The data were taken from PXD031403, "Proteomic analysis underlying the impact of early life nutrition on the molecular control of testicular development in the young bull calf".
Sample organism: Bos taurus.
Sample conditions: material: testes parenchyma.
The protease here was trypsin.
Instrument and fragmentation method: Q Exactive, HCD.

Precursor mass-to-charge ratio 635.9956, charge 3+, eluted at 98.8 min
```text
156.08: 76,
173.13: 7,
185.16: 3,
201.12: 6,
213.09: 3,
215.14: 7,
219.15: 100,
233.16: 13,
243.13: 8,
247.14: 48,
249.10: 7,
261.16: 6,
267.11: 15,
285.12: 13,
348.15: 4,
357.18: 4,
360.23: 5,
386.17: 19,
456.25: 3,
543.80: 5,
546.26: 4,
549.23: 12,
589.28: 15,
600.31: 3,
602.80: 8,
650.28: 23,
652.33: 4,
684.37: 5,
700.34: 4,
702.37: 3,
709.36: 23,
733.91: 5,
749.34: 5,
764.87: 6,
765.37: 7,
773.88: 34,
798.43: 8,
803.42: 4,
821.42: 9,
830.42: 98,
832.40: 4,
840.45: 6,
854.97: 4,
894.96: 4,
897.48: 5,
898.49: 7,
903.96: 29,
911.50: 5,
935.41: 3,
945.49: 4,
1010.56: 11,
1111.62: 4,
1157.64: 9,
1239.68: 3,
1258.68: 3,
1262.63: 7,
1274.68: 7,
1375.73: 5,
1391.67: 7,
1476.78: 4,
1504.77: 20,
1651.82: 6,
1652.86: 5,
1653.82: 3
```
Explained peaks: [(156.08, "y1"), (285.12, "y2"), (386.17, "y3"), (549.23, "y4"), (650.28, "y5"), (749.34, "y6"), (935.41, "y8"), (546.26, "y9++"), (602.80, "y10++"), (652.33, "y11++"), (709.36, "y12++"), (773.88, "y13++"), (830.42, "y14++"), (903.96, "y15++"), (247.14, "b2"), (360.23, "b3"), (543.80, "b9++"), (1157.64, "b10"), (267.11, "y2-H2O"), (764.87, "y13-H2O++"), (765.37, "y13-NH3++"), (821.42, "y14-H2O++"), (894.96, "y15-H2O++"), (684.37, "b6-H2O"), (1239.68, "b11-NH3"), (219.15, "a2"), (173.13, "internal VT-CO"), (201.12, "internal VT"), (215.14, "internal LE-CO"), (233.16, "internal FL-CO"), (243.13, "internal LE"), (261.16, "internal FL"), (357.18, "internal LEN"), (456.25, "internal LENV")]
Interpretation: VFLENVIRDAVTYTEH (toss-up) / VFLENVLRDAVTYTEH (toss-up)
Precursor neutral mass: 1904.965 Da